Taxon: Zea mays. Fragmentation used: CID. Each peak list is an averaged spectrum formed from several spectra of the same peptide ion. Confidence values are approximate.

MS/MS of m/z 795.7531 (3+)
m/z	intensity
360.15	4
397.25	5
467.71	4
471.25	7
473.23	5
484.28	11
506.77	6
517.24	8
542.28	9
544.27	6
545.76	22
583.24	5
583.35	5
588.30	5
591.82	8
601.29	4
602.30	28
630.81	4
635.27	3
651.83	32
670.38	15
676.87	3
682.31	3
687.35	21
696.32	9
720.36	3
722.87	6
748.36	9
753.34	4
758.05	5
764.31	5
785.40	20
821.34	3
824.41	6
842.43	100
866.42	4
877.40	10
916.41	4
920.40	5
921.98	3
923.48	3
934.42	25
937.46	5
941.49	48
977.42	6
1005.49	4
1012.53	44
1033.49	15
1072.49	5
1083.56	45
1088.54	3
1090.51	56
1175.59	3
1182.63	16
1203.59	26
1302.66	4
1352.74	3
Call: LPFDAGFEGVGIVAAVGDSVSHIK
Confidence in the match: fair
Next best: PLFDAGFEGVGIVAAVGDSVSHIK, speculative
Peak annotations, taking the likeliest candidate: 360.15 = internal-PFD | 397.25 = y3 | 471.25 = y9++ | 473.23 = b4 | 484.28 = y4 | 506.77 = y10++ | 542.28 = y11++ | 544.27 = b5 | 583.35 = y5 | 591.82 = y12++ | 601.29 = b6 | 635.27 = internal-PFDAGF | 670.38 = y6 | 676.87 = y14++ | 720.36 = a7 | 748.36 = b7 | 758.05 = y23+++ | 785.40 = y7 | 824.41 = y8-H2O | 842.43 = y8 | 877.40 = b8 | 916.41 = b9-H2O | 923.48 = y9-H2O | 934.42 = b9 | 941.49 = y9 | 1005.49 = a10 | 1012.53 = y10 | 1033.49 = b10 | 1072.49 = b11-H2O | 1083.56 = y11 | 1090.51 = b11 | 1175.59 = a12 | 1182.63 = y12 | 1203.59 = b12 | 1302.66 = b13 | 1352.74 = y14